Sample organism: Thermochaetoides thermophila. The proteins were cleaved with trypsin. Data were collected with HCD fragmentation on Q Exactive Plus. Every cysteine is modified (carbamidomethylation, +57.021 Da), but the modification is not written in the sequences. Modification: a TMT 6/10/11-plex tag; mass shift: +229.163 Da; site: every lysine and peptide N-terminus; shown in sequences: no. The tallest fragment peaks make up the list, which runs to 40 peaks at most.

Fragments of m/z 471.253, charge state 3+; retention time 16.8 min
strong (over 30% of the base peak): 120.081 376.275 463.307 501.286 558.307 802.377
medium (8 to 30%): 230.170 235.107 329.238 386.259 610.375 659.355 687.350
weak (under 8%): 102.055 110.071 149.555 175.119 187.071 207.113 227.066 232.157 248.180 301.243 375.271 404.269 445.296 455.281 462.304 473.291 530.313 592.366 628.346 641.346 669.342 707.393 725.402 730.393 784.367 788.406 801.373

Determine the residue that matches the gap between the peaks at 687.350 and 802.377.
The gap amounts to 115.027; the matching residue is aspartate (D) at residue mass 115.027.

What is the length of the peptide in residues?
9 amino acid residues.

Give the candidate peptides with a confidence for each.
VGN[Deamidated]GEDFSK
Conf.: secure

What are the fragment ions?
y1 at 376.275; y2 at 463.307; y2++ at 232.157; y3 at 610.375; y4 at 725.402; b1 at 329.238; b2 at 386.259; b3 at 501.286; b4 at 558.307; b5 at 687.350; b6 at 802.377; y2-H2O at 445.296; y3-H2O at 592.366; y4-H2O at 707.393; b5-H2O at 669.342; b6-H2O at 784.367; a1 at 301.243; a3 at 473.291; a4 at 530.313; a5 at 659.355; internal GE at 187.071; internal FS-CO at 207.113; internal FS at 235.107; Imm-E at 102.055; Imm-F at 120.081; tag ion at 230.170

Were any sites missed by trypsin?
Missed cleavages: none.